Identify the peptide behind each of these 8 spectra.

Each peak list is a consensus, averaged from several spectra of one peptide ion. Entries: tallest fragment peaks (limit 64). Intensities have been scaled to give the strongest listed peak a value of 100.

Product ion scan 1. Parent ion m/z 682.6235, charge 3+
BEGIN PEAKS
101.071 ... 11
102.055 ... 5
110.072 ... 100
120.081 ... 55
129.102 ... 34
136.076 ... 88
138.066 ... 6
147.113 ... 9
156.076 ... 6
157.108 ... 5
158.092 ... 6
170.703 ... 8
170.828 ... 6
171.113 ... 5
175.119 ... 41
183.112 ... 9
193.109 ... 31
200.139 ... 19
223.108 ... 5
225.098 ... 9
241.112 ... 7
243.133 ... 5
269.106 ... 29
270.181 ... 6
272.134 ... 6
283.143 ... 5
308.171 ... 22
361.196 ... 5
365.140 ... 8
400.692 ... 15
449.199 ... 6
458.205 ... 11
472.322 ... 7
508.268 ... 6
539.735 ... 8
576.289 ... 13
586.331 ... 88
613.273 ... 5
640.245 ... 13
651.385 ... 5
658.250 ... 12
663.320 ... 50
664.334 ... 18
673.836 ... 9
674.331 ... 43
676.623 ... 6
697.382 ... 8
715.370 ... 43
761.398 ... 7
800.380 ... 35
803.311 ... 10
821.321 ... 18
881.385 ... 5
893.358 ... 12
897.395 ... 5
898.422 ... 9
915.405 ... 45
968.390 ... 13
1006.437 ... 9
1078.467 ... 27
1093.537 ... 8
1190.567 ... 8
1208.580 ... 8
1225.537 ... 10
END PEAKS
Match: HMNSTSYFYN[+0.9840]HSSQWR (confidence 0.99)
Taxon: Escherichia coli
Peaks accounted for: 101.071 imm Q, 110.072 imm H, 120.081 imm F, 136.076 imm Y, 157.108 y1-H2O, 158.092 y1-NH3, 175.119 y1, 225.098 int HS, 241.112 a2, 269.106 b2, 361.196 y2, 365.140 b3-H2O, 400.692 y6^2, 449.199 y7-H2O^2, 458.205 y7^2, 539.735 y8^2, 576.289 y4, 613.273 y9^2, 640.245 b6-H2O, 663.320 y5, 664.334 y5 isotope, 676.623 precursor-H2O^3, 800.380 y6, 803.311 b7-H2O, 821.321 b7, 897.395 y7-H2O, 915.405 y7, 968.390 b8, 1078.467 y8, 1225.537 y9

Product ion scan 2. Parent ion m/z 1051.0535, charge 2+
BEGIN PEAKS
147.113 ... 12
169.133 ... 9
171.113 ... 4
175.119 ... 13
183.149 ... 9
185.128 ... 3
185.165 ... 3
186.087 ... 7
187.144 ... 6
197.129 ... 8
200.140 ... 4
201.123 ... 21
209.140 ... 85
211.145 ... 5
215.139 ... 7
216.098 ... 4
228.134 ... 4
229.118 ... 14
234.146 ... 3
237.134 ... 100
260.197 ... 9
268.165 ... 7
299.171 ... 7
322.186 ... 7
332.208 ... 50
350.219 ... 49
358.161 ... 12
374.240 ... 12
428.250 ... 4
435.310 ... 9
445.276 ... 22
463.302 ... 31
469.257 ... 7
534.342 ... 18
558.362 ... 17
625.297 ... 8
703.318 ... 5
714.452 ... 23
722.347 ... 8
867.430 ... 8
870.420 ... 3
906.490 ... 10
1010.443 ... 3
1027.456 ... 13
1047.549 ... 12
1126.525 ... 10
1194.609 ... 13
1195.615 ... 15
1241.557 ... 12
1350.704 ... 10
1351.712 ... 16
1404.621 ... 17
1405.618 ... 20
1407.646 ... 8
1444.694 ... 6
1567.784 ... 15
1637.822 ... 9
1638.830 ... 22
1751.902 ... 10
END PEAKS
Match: HVLIATDGVFSMDGVIAN[+0.9840]LK (confidence 0.90)
Taxon: Escherichia coli
Peaks accounted for: 147.113 y1, 185.128 int IA, 201.123 int N[+0.9840]L-CO, 209.140 a2, 229.118 int N[+0.9840]L, 237.134 b2, 260.197 y2, 332.208 b3-H2O, 350.219 b3, 428.250 y4-H2O, 435.310 a4, 445.276 b4-H2O, 463.302 b4, 534.342 b5, 722.347 b14^2, 867.430 y17-H2O^2, 906.490 b9, 1195.615 y11, 1351.712 y13, 1567.784 y15, 1637.822 b16-H2O, 1638.830 y16, 1751.902 y17

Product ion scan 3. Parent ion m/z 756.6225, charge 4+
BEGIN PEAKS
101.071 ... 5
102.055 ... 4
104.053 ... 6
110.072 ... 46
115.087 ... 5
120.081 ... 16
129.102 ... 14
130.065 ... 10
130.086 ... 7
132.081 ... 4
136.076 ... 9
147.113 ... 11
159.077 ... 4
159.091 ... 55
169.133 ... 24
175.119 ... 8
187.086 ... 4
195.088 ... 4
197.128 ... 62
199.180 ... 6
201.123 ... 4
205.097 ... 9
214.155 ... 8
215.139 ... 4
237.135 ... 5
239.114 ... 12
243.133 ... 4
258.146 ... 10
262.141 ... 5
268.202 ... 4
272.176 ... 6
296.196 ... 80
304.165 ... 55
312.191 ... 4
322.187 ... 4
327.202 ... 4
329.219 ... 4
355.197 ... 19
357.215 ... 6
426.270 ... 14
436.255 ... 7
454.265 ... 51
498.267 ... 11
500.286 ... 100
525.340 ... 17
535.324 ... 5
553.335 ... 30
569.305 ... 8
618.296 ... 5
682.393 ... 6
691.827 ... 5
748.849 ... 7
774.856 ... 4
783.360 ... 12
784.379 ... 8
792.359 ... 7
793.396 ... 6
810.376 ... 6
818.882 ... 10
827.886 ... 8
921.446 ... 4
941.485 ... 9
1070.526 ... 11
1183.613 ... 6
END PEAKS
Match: HTMSTILHEQGYNTAWIETQLAHVDK (confidence 0.90)
Peaks accounted for: 101.071 imm Q, 102.055 imm E, 104.053 imm M, 110.072 imm H, 129.102 y1-H2O, 130.086 y1-NH3, 136.076 imm Y, 147.113 y1, 159.091 imm W, 239.114 b2, 262.141 y2, 322.187 int LAH, 498.267 y4, 569.305 y5, 618.296 b11^2, 682.393 y6

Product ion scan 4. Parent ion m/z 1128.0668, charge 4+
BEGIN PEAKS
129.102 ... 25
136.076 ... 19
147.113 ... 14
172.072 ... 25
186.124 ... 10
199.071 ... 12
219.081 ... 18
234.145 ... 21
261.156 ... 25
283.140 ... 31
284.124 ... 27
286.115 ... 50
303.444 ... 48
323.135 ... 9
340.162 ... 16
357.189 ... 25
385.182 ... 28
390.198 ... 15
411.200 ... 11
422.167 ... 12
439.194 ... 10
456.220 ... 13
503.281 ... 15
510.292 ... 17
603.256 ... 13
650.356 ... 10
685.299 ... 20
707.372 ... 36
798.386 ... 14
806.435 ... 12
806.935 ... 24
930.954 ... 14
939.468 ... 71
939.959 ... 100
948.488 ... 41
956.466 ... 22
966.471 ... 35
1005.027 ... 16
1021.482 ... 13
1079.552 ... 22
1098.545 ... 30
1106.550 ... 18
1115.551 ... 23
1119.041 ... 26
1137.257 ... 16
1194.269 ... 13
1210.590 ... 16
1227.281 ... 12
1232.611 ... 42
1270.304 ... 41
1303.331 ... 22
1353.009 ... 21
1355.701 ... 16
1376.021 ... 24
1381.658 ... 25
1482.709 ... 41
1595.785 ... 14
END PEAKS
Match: GNNVAM[+15.9949]VINGDQGTISRIDVLDSDIPADTGVKIGTPFSDLYSK (confidence 0.90)
Peaks accounted for: 129.102 y1-H2O, 136.076 imm Y, 147.113 y1, 172.072 b2, 219.081 int AM[+15.9949], 234.145 y2, 284.124 int PAD, 286.115 b3, 357.189 a4, 385.182 b4, 439.194 b5-NH3, 456.220 b5, 510.292 y4, 603.256 b6, 685.299 b7-NH3, 798.386 b8-NH3, 806.935 y15^2, 948.488 y18^2, 956.466 y8, 1005.027 y19^2, 1194.269 y34^3, 1210.590 y11-NH3, 1482.709 b15-H2O

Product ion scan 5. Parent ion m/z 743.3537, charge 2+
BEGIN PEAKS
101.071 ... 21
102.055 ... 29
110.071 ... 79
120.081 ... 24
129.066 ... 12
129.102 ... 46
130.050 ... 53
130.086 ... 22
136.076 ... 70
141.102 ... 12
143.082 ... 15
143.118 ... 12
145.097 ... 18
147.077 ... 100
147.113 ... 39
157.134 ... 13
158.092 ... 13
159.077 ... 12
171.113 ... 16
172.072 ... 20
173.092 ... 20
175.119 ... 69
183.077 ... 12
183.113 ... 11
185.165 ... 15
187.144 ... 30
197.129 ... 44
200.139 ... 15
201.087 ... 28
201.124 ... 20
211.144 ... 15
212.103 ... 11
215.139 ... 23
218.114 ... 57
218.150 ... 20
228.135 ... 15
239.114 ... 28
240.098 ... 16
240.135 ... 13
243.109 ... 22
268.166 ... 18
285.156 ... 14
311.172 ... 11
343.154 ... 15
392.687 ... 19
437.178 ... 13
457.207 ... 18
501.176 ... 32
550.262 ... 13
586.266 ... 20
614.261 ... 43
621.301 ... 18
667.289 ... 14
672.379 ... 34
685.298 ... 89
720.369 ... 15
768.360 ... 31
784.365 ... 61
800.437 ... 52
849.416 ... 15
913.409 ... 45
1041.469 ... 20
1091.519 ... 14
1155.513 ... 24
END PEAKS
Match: HTM[+15.9949]DIAVEAGNLAQ (confidence 0.99)
Taxon: Escherichia coli
Peaks accounted for: 101.071 imm Q, 102.055 imm E, 110.071 imm H, 129.066 y1-H2O, 130.050 y1-NH3, 143.118 int AV-CO, 147.077 y1, 171.113 int AV, 172.072 int GN, 200.139 int NL-CO, 201.087 y2-NH3, 218.114 y2, 228.135 int NL, 239.114 b2, 243.109 int AGN, 285.156 int GNL, 392.687 b7^2, 437.178 b4-CH4SO, 457.207 b8^2, 501.176 b4, 550.262 b5-CH4SO, 586.266 a5, 614.261 b5, 621.301 b6-CH4SO, 667.289 b6-H2O, 685.298 b6, 720.369 b7-CH4SO, 784.365 b7, 849.416 b8-CH4SO, 913.409 b8, 1041.469 b10, 1091.519 b11-CH4SO, 1155.513 b11

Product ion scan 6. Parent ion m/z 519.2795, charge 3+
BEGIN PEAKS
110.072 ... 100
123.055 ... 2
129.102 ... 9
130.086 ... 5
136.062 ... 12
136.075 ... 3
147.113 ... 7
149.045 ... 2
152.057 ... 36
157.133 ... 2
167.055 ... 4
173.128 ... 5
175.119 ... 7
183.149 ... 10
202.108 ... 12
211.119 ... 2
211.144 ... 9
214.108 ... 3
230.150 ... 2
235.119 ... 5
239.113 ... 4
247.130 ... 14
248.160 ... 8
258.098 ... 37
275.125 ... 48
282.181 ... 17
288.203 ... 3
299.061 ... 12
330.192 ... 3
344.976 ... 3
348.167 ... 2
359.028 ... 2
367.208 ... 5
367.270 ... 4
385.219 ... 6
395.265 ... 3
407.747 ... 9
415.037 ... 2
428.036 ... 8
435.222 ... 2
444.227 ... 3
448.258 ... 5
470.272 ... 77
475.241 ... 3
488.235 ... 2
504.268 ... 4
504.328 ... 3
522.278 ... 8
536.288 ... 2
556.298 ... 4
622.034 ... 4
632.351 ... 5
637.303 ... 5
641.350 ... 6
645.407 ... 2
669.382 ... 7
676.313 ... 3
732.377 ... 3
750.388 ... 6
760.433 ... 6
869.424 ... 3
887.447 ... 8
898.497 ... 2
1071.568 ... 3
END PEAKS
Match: HHPLAIHLDHHTK (confidence 0.99)
Taxon: Escherichia coli
Peaks accounted for: 110.072 imm H, 129.102 y1-H2O, 130.086 y1-NH3, 147.113 y1, 183.149 int PL-CO, 211.119 int HT-CO, 211.144 int PL, 230.150 y2-H2O, 235.119 int HP, 239.113 int HT, 247.130 a2, 248.160 y2, 275.125 b2, 282.181 int PLA, 367.208 y3-H2O, 385.219 y3, 395.265 int PLAI, 435.222 y7-H2O^2, 444.227 y7^2, 504.268 y4-H2O, 522.278 y4, 536.288 y9^2, 556.298 b5, 632.351 y11-H2O^2, 637.303 y5, 641.350 y11^2, 645.407 int PLAIHL, 669.382 b6, 732.377 y6-H2O, 750.388 y6, 887.447 y7, 1071.568 y9

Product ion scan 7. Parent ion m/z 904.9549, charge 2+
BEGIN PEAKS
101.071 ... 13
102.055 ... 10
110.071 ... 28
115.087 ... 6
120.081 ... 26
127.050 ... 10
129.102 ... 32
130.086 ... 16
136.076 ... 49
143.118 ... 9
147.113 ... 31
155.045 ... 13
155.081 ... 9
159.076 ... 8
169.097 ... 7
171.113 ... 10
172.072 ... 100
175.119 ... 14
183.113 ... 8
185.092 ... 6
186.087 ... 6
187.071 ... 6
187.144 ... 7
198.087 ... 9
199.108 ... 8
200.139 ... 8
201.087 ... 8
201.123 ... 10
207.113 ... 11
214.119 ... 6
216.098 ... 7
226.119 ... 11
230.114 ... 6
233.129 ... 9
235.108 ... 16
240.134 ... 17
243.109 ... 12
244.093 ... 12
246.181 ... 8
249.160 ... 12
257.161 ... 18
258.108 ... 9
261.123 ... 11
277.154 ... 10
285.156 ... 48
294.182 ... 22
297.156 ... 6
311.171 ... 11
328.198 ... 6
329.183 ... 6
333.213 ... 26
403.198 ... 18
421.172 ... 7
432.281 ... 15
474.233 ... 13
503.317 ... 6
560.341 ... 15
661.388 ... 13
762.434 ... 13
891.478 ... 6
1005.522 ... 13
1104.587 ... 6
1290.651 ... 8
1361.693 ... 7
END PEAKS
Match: GNLYAADVNETTGAVSVK (confidence 0.99)
Taxon: Escherichia coli
Peaks accounted for: 102.055 imm E, 129.102 y1-H2O, 130.086 y1-NH3, 136.076 imm Y, 143.118 int AV-CO, 147.113 y1, 155.045 b2-NH3, 159.076 int TG, 171.113 int AV, 172.072 b2, 187.071 int AD, 207.113 int YA-CO, 214.119 int VN, 216.098 int NE-CO, 230.114 int TGA, 235.108 int YA, 244.093 int NE, 246.181 y2, 249.160 int LY-CO, 257.161 a3, 258.108 int AAD, 277.154 int LY, 285.156 b3, 329.183 int TGAV, 333.213 y3, 421.172 int YAAD, 432.281 y4, 503.317 y5, 560.341 y6, 661.388 y7, 762.434 y8, 891.478 y9, 1005.522 y10, 1104.587 y11, 1290.651 y13, 1361.693 y14

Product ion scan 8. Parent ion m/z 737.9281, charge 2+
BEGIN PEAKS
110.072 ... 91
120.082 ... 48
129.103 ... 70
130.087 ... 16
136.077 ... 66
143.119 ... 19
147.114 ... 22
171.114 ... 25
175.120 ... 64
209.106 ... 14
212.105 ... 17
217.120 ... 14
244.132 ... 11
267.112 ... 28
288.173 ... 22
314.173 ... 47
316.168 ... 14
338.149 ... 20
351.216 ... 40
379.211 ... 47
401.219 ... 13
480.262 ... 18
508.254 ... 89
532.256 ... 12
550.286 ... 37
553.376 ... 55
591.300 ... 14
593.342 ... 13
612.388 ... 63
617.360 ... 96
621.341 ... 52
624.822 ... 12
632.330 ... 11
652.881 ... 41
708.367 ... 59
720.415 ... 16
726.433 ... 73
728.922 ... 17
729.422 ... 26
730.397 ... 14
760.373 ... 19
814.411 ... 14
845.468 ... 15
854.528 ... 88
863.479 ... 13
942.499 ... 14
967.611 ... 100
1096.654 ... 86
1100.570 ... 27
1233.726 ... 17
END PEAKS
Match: GLAHEIKNPLGGLR (confidence 0.99)
Taxon: Escherichia coli
Peaks accounted for: 110.072 imm H, 143.119 a2, 171.114 b2, 175.120 y1, 209.106 int AH, 212.105 int NP, 267.112 int HE, 338.149 int AHE, 351.216 a4, 379.211 b4, 480.262 a5, 508.254 b5, 593.342 a6, 612.388 y6, 617.360 y11^2, 621.341 b6, 652.881 y12^2, 726.433 y7, 728.922 precursor-H2O^2, 729.422 precursor-NH3^2, 845.468 b8-H2O, 854.528 y8, 863.479 b8, 967.611 y9, 1096.654 y10, 1233.726 y11

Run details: Source organism: Escherichia coli. Fragmented by HCD.